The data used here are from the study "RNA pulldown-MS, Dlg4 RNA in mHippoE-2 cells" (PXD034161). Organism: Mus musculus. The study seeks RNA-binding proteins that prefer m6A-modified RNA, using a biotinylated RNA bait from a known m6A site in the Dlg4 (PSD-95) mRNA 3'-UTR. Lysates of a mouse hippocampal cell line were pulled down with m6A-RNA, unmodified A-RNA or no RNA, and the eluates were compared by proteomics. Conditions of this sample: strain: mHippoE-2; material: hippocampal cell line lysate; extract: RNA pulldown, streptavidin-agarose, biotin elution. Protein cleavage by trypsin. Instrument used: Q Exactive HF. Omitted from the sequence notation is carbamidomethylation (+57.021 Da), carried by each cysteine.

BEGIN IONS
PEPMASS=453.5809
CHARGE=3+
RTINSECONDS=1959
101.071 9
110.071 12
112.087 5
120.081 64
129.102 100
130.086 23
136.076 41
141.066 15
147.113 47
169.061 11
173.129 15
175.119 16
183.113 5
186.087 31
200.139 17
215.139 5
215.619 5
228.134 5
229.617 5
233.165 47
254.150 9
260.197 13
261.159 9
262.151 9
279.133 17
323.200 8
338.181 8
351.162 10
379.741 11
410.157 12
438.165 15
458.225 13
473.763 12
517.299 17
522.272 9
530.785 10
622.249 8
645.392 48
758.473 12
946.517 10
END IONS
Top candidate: ANINSDNEKIIK [90%]
Chemical formula: C57H99N17O21; Calculated mass: 1357.7201 Da; Precursor error: +0.5 ppm; Explained intensity: 36%; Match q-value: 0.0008; Organism: Mus musculus; Measured neutral mass: 1357.721 Da; Stretches of unproven order: A1-N2, S5-I10
Assignments:
147.113	y1
260.197	y2
946.517	y8
473.763	y8++
530.785	y9++
186.087	b2
129.102	y1-H2O
130.086	y1-NH3
522.272	y9-NH3++
169.061	b2-NH3